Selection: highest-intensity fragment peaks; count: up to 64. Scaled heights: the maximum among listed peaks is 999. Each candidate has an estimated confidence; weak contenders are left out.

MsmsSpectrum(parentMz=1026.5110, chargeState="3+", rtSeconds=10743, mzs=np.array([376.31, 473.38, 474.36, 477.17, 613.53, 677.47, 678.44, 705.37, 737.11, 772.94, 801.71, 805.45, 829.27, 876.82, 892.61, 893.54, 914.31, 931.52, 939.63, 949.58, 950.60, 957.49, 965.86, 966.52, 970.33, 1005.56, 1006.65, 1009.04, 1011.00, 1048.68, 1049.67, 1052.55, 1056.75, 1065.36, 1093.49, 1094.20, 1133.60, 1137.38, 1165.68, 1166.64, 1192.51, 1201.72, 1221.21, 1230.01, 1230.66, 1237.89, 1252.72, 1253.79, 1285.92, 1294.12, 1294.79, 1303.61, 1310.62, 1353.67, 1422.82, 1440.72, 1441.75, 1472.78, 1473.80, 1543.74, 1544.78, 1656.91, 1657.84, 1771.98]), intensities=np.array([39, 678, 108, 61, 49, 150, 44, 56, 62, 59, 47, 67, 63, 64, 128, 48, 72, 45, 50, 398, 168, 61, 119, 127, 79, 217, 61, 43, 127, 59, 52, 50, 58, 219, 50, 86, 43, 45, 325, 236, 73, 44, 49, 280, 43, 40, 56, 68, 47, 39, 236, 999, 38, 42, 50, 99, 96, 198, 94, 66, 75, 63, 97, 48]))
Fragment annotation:
* 376.31 = y1
* 473.38 = y2
* 677.47 = y4
* 805.45 = y5
* 892.61 = y6
* 949.58 = y7
* 1048.68 = y8
* 705.37 = b4
* 939.63 = b6
* 1052.55 = b7
* 1165.68 = b8
* 1252.72 = b9
* 1472.78 = b11
* 1543.74 = b12
* 1656.91 = b13
* 965.86 = b15(2+)
* 1065.36 = b17(2+)
* 1230.01 = b21(2+)
* 931.52 = y7-H2O
* 474.36 = y2 iso1
* 678.44 = y4 iso1
* 893.54 = y6 iso1
* 950.60 = y7 iso1
* 1166.64 = b8 iso1
* 1473.80 = b11 iso1
* 1544.78 = b12 iso1
Matches: {"(tmt)-SQMESM(ox)LISGYALNC(cam)VVGSQGM(ox)PK(tmt)": "80%", "(tmt)-SQM(ox)ESMLISGYALNC(cam)VVGSQGM(ox)PK(tmt)": "20%"}
The doubt is over which residue is modified.
Source protein: T-complex protein 1 subunit alpha (TCP1, P17987); Organism: Homo sapiens; Neutral mass: 3076.511 Da

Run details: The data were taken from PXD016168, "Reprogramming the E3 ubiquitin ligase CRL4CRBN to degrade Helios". Source species: Homo sapiens. The enzyme used for digestion was trypsin. MS2 spectra: CID, acquired on Orbitrap Fusion Lumos. MS2 resolution: low (0.5 m/z tolerance).